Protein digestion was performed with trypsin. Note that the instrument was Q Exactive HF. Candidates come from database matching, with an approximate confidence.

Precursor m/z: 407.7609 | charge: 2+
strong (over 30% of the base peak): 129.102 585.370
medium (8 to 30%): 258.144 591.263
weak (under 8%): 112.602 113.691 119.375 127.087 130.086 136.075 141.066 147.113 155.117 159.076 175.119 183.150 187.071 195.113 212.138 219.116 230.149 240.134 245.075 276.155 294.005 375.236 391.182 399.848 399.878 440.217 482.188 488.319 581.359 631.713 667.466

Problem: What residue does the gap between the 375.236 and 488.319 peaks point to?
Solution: Gap 113.083: leucine or isoleucine (L/I), residue mass 113.084.

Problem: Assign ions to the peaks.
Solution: y1 = 175.12, b2-H2O = 212.14, b2 = 230.15, y3 = 375.24, y4 = 488.32, y5 = 585.37

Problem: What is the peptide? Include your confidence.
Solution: TKPIISR (90%)